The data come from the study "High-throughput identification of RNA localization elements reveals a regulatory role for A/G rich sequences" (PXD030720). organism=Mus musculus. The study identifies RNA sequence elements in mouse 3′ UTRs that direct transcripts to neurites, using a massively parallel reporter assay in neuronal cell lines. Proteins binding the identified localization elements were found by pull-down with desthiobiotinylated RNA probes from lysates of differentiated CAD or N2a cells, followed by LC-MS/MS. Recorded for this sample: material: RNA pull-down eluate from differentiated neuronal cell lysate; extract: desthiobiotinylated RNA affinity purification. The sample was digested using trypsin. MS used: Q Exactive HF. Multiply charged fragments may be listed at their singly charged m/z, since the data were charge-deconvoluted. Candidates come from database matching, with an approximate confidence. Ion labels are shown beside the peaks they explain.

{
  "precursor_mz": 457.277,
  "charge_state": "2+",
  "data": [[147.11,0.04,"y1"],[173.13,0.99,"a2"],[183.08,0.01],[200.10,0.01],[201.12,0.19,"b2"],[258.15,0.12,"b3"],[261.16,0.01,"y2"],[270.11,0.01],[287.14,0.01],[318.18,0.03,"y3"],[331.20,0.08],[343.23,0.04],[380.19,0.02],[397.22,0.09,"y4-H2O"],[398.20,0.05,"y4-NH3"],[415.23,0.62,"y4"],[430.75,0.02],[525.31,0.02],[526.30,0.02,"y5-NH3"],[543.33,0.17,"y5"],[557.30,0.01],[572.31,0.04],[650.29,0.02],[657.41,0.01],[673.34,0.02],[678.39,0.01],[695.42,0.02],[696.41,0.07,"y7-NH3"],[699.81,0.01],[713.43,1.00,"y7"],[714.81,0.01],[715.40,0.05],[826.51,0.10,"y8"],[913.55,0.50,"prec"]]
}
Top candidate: SLGLKPGNK
ID confidence: 99%
Modifications: none; Elemental formula: C40H72N12O12; Explained intensity: 90%; Bond coverage: 8 of 8; From protein: Eukaryotic translation elongation factor 1 epsilon-1 (Eef1e1, Q9D1M4); Observed mass: 912.539 Da